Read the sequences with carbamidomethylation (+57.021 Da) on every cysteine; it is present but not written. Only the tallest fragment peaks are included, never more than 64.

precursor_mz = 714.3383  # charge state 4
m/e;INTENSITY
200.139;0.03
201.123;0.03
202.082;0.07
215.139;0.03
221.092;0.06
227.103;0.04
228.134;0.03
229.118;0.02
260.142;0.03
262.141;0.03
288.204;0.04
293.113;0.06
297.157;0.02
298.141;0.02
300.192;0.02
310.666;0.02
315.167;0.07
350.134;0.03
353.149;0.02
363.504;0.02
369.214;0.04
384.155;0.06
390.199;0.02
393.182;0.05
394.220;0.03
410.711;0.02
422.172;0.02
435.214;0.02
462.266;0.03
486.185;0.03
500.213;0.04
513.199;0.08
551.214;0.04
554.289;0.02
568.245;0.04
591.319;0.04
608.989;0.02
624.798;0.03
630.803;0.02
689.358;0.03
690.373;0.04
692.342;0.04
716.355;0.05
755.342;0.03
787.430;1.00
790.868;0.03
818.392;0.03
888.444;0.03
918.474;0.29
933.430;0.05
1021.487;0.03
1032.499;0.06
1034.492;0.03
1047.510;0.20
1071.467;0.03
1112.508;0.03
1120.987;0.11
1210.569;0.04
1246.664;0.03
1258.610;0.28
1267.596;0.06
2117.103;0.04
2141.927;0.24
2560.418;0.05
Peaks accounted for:
| m/z | ion |
|---|---|
| 262.141 | y2+ +KD |
| 393.182 | y3+ +M |
| 591.319 | y5+ +VV |
| 790.868 | y14++ |
| 2141.927 | y19+ |
| 1071.467 | y19++ |
| 1120.987 | y20++ +V |
| 300.192 | b3+ +SVI |
| 755.342 | b21+++ |
| 369.214 | b4-H2O+ |
First choice: SVISNLVTTEDDRSTKDGDDDVVMKD (high)
Calculated monoisotopic mass: 2853.3186 Da | Mass error: +1.9 ppm | Cleavages seen: 7 of 25 | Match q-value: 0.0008

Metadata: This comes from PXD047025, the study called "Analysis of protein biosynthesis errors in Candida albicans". The specimen is from Candida albicans. Glass-bead lysis, then 12% SDS-PAGE with 8 gel fractions per lane and in-gel tryptic digestion. C18 nanoLC with a 92 min gradient on a Q Exactive, DDA top-10 HCD. Reinjections used exclusion lists of the most abundant peptides. Sample conditions: strain: T0; genotype: wild type; material: cells; medium: YPD; time: exponential phase (OD 1.0-1.5). The proteins had been digested by trypsin. Recorded on Q Exactive.